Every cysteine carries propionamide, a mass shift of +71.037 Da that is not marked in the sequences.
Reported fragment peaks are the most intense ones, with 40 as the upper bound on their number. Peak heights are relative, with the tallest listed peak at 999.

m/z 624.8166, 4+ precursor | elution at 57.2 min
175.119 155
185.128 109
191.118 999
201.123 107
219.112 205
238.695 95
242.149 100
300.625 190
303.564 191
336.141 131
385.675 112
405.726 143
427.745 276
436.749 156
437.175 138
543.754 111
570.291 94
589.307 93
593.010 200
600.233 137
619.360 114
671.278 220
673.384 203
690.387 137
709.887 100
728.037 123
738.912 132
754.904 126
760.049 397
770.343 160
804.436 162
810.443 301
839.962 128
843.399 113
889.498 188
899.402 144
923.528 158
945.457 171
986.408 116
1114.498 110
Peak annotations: y6 (673.384); y7 +H (810.443); y7 2+ (405.726); y8 +L (923.528); y12 2+ (690.387); y13 2+ +E (754.904); y14 2+ +V (804.436); y15 2+ +A (839.962); y20 3+ (760.049); y20 4+ (570.291); b2 +AF (219.112); a2 (191.118); int. QL (242.149); int. PSDH (437.175); int. PSDHYA (671.278)
Sequences that fit:
1. AFPSDHYAVESQLQLHGLNIEK	0.90
Molecular formula: C112H170N30O35; Calculated mass: 2495.2445 Da; Explained intensity: 50%; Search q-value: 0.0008; Source protein: Kynureninase (KYNU, A0A3Q1MGN6); Protein positions: 196-217; Protein's organism: Bos taurus

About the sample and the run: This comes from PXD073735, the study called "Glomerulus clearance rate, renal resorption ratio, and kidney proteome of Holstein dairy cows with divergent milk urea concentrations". Taxon: Bos taurus. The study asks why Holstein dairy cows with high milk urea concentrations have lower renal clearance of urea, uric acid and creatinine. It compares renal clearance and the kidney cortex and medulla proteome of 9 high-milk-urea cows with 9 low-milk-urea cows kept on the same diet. Sample conditions: strain: German Holstein; material: kidney cortex and medulla; medium: total mixed ration, 15% crude protein. Digestion: trypsin. What were the spectra measured on? Q Exactive HF.